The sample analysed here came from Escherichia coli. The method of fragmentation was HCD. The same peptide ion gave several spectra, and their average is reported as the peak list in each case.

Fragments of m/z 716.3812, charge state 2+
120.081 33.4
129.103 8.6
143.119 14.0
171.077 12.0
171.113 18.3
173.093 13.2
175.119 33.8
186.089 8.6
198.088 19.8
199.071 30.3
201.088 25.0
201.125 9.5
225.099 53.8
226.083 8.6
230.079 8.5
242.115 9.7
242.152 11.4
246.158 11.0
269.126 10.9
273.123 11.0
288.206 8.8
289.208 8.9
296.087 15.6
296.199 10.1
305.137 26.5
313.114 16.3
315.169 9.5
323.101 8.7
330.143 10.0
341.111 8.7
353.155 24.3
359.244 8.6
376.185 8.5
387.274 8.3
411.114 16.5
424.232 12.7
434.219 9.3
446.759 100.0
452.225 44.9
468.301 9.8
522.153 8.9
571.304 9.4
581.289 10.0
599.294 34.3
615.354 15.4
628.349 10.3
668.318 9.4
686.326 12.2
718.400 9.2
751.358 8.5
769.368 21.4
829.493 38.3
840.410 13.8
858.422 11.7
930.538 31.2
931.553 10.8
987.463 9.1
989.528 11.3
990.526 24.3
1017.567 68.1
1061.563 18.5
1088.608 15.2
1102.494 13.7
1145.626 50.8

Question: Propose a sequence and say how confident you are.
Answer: ASQGASTITQQLAR
Assignment confidence: confident, 99%

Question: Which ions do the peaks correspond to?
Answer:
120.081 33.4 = ?
129.103 8.6 = ?
143.119 14.0 = ?
171.077 12.0 = ?
171.113 18.3 = ?
173.093 13.2 = ?
175.119 33.8 = y(1)
186.089 8.6 = ?
198.088 19.8 = ?
199.071 30.3 = ?
201.088 25.0 = ?
201.125 9.5 = ?
225.099 53.8 = ?
226.083 8.6 = ?
230.079 8.5 = ?
242.115 9.7 = ?
242.152 11.4 = ?
246.158 11.0 = y(2)
269.126 10.9 = b(3)-18
273.123 11.0 = int SQG
288.206 8.8 = ?
289.208 8.9 = ?
296.087 15.6 = ?
296.199 10.1 = ?
305.137 26.5 = ?
313.114 16.3 = ?
315.169 9.5 = ?
323.101 8.7 = ?
330.143 10.0 = ?
341.111 8.7 = ?
353.155 24.3 = ?
359.244 8.6 = y(3)
376.185 8.5 = ?
387.274 8.3 = ?
411.114 16.5 = ?
424.232 12.7 = ?
434.219 9.3 = ?
446.759 100.0 = ?
452.225 44.9 = ?
468.301 9.8 = ?
522.153 8.9 = ?
571.304 9.4 = ?
581.289 10.0 = ?
599.294 34.3 = ?
615.354 15.4 = y(5)
628.349 10.3 = y(12)-18(2+)
668.318 9.4 = ?
686.326 12.2 = ?
718.400 9.2 = ?
751.358 8.5 = ?
769.368 21.4 = ?
829.493 38.3 = y(7)
840.410 13.8 = ?
858.422 11.7 = ?
930.538 31.2 = y(8)
931.553 10.8 = y(8) M+1
987.463 9.1 = ?
989.528 11.3 = ?
990.526 24.3 = ?
1017.567 68.1 = y(9)
1061.563 18.5 = ?
1088.608 15.2 = y(10)
1102.494 13.7 = ?
1145.626 50.8 = y(11)

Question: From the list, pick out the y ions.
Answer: y1, y2, y3, y5, y7, y8, y9, y10 and y11.

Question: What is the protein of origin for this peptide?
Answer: Penicillin-binding protein 1A (mrcA, P02918), residues 114 to 127.

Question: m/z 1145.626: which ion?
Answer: m/z 1145.626: y(11), the last 11 residues (GASTITQQLAR), charge 1+.